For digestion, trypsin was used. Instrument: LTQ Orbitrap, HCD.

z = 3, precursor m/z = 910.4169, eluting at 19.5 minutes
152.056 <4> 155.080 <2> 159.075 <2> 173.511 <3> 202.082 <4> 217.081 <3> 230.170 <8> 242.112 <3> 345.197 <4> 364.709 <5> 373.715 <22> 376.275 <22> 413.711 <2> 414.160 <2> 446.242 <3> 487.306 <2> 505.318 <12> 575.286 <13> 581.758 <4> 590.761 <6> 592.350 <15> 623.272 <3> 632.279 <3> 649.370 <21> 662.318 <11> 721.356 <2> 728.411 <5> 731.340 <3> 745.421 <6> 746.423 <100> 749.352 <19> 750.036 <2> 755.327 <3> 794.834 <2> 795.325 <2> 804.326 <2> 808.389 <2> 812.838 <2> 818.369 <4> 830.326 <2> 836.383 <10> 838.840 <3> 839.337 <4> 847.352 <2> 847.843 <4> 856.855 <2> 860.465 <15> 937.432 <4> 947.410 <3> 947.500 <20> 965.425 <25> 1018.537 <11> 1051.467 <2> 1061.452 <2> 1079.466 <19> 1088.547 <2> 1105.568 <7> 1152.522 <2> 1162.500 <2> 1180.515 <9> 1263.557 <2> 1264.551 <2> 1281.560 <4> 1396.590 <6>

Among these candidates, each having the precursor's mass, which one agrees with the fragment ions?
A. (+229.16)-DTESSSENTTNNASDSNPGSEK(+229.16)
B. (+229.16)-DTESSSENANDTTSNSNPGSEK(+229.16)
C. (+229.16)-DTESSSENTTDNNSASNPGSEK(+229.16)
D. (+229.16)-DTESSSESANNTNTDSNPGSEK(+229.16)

Answer: C ((+229.16)-DTESSSENTTDNNSASNPGSEK(+229.16)). Matched b and y fragment ions: 18 for A, 17 for B, 21 for C and 15 for D.

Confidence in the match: firm, 99%
Assigned peaks: 376.28 y1 | 505.32 y2 | 592.35 y3 | 649.37 y4 | 746.42 y5 | 373.72 y5(2+) | 860.47 y6 | 947.50 y7 | 1018.54 y8 | 1105.57 y9 | 345.20 b1 | 446.24 b2 | 575.29 b3 | 662.32 b4 | 749.35 b5 | 836.38 b6 | 965.43 b7 | 1079.47 b8 | 1180.52 b9 | 1281.56 b10 | 1396.59 b11 | 487.31 y2-18 | 728.41 y5-18 | 364.71 y5-18(2+) | 1088.55 y9-17 | 731.34 b5-18 | 818.37 b6-18 | 947.41 b7-18 | 1061.45 b8-18 | 1162.50 b9-18 | 1263.56 b10-18 | 721.36 a5 | 808.39 a6 | 937.43 a7 | 1051.47 a8 | 1152.52 a9 | 155.08 int(PG) | 159.08 int(SA) | 202.08 int(NS) | 217.08 int(ES) | 242.11 int(PGS) | 230.17 cleaved tag | 1264.55 b10-18 M+1